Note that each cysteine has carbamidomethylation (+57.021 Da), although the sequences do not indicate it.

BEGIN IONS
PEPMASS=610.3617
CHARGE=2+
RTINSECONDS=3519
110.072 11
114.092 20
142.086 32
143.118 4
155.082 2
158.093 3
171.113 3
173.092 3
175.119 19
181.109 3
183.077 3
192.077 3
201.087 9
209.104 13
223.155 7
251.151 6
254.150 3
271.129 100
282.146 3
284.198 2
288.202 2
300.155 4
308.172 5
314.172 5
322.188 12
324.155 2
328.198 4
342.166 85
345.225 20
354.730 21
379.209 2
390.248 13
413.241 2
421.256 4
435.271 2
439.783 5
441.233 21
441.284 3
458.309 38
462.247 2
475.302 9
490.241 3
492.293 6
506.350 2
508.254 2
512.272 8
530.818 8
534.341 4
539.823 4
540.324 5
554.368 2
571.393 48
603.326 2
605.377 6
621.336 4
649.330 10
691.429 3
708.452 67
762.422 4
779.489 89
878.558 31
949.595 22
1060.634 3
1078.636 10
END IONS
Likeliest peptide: [Acetyl]-VEAVAHILGIR
Probability: 0.99
PTMs: acetylation on the N-terminus
Share of listed intensity explained: 96%
Bonds covered: 10 of 10
Taxon: Homo sapiens
Precursor neutral mass: 1218.709 Da
Order not fixed by the main ion series: none
Interpreted peaks:
- 110.072: immonium H
- 114.092: a1
- 142.086: b1
- 143.118: int AV-CO
- 158.093: y1-NH3
- 171.113: int AV
- 173.092: int EA-CO
- 175.119: y1
- 181.109: int AH-CO
- 183.077: int EA-H2O
- 201.087: int EA
- 209.104: int AH
- 223.155: int HI-CO
- 251.151: int HI
- 271.129: b2
- 282.146: int EAV-H2O
- 284.198: int ILG
- 288.202: y2
- 300.155: int EAV
- 308.172: int VAH
- 314.172: a3
- 322.188: int AHI
- 324.155: b3-H2O
- 328.198: y3-NH3
- 342.166: b3
- 345.225: y3
- 354.730: y6(2+)
- 379.209: int AVAH
- 390.248: y7(2+)
- 413.241: a4
- 421.256: int VAHI
- 435.271: int AHIL
- 439.783: y8(2+)
- 441.233: b4
- 441.284: y4-NH3
- 458.309: y4
- 475.302: y9(2+)
- 512.272: b5
- 530.818: y10-H2O(2+)
- 539.823: y10(2+)
- 540.324: y10(2+) isotope
- 554.368: y5-NH3
- 571.393: y5
- 621.336: a6
- 649.330: b6
- 691.429: y6-NH3
- 708.452: y6
- 762.422: b7
- 779.489: y7
- 878.558: y8
- 949.595: y9
- 1060.634: y10-H2O
- 1078.636: y10

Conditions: The biological source of the sample is Homo sapiens. Fragmentation method: HCD.